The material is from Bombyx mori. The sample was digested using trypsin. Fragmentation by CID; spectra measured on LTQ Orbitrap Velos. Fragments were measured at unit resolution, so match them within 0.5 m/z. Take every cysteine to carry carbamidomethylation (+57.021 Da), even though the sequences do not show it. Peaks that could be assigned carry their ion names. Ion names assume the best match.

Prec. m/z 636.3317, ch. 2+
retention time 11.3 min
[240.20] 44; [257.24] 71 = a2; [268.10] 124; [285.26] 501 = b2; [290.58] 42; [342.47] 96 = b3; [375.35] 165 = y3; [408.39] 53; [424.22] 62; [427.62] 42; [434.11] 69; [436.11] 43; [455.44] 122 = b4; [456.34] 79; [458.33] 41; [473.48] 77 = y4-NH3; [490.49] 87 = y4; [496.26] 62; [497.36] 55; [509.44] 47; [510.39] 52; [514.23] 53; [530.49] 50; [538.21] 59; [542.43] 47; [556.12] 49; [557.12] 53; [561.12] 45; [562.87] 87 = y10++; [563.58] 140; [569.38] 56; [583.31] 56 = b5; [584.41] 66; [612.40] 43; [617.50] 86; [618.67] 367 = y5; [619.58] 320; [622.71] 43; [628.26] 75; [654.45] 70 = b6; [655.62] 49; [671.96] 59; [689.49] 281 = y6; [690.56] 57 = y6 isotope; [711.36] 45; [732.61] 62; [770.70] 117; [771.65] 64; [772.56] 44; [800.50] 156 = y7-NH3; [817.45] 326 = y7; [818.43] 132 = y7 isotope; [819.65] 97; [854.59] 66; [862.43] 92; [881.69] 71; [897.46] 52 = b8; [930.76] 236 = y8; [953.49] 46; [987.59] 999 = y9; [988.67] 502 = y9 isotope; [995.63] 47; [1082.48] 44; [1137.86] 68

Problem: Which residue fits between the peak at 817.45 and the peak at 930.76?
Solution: The two peaks differ by 113.31; this matches leucine or isoleucine (L/I), residue mass 113.08.

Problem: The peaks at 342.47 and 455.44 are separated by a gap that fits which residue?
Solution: The residue matching the gap of 112.97 is leucine or isoleucine (L/I), residue mass 113.08.

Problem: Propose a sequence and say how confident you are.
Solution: FHGIQAQDLSR
Certainty: 99%